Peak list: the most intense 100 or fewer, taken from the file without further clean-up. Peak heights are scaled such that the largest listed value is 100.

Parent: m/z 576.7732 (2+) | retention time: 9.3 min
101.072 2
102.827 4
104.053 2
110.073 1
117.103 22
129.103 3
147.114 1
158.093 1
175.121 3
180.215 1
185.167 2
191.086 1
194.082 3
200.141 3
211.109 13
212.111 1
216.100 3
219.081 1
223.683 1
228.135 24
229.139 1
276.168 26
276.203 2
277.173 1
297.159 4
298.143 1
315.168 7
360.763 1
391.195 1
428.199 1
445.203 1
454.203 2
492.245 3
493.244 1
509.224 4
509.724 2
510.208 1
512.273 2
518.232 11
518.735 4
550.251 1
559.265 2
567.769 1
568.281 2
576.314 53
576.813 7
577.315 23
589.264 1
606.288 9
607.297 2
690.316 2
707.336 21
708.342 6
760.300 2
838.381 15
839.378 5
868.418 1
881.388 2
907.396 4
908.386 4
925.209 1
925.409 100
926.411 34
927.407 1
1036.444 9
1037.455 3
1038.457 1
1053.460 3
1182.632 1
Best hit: VQSMTNTDTR (prob. 0.99)
Modifications: none | Monoisotopic mass: 1151.5241 Da | Share of listed intensity explained: 69% | Precursor neutral mass: 1151.532 Da
Peak identities:
y1: 175.121
y2: 276.168
y3: 391.195
y4: 492.245
y5: 606.288
y6: 707.336
y7: 838.381
y8: 925.409
y9: 1053.460
b2: 228.135
b3: 315.168
y1-NH3: 158.093
y5-NH3: 589.264
y6-NH3: 690.316
y8-H2O: 907.396
y8-NH3: 908.386
y8-H2O++: 454.203
y9-NH3: 1036.444
y9-H2O++: 518.232
b2-NH3: 211.109
b3-H2O: 297.159
b3-NH3: 298.143
b4-H2O: 428.199
a2: 200.141
prec-H2O++: 567.769
int. SM-CO: 191.086
int. QS: 216.100
int. SM: 219.081
imm(Q): 101.072
imm(M): 104.053
b2-NH3 isotope: 212.111
b2 isotope: 229.139
y2 isotope: 277.173
y4 isotope: 493.244
y9-H2O++ isotope: 518.735
y6 isotope: 708.342
y7 isotope: 839.378
y8 isotope: 926.411
y8 2nd isotope: 927.407
y9-NH3 isotope: 1037.455
y9-NH3 2nd isotope: 1038.457

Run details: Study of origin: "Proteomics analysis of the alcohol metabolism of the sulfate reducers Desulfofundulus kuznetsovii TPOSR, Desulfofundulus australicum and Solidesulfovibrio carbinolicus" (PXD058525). Sample details: material: cells; genotype: wild type; treatment: electron donor: methanol; dose: 20 mM; medium: sulfate basal medium with cobalt and vitamin B12; time: mid-exponential phase. Proteins were subjected to digestion with trypsin. Setup: Orbitrap Exploris 480, HCD.